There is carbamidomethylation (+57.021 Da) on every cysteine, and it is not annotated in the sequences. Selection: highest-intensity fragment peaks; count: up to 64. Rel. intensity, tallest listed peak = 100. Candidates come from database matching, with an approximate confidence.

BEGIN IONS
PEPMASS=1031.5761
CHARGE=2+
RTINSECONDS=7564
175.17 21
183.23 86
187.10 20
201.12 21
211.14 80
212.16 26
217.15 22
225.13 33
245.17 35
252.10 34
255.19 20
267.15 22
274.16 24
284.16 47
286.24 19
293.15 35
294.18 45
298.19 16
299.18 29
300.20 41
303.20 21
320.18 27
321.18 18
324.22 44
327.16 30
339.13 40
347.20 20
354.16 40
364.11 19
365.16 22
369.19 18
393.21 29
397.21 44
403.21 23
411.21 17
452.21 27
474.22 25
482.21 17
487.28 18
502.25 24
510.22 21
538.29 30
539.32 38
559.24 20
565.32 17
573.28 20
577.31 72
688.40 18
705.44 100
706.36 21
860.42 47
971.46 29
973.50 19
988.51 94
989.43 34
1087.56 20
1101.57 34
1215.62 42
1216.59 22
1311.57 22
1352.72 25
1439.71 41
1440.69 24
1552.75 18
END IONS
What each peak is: y2 303.20; y4 487.28; y6 705.44; y9 988.51; y10 1101.57; y11 1215.62; y12 1352.72; y13 1439.71; y14 1552.75; b2 187.10; b3 300.20; b4 397.21; b5 510.22; y2-NH3 286.24; y6-NH3 688.40; y9-NH3 971.46; a4 369.19; a5 482.21; y6+i 706.36; y9+i 989.43; y11+i 1216.59; y13+i 1440.69
Proposed peptide: ADLPLLSHNLPADFAALRK
Certainty: 99%
Mods: none
Chemical formula: C94H152N26O26
Precursor error: +0.3 ppm
Intensity explained: 35%
Backbone bonds with an ion: 12 of 18
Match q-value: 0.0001
Residues whose order the peaks leave open: A1-D2, P11-D13, F14-A15, A16-L17, R18-K19

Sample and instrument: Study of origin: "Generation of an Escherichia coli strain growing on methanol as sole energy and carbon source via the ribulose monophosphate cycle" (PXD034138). Material from Escherichia coli was analysed. The sample: material: cells. The proteins were cleaved with trypsin. Note that the instrument was Orbitrap Fusion Lumos. Fragments were measured at unit resolution, so match them within 0.5 m/z.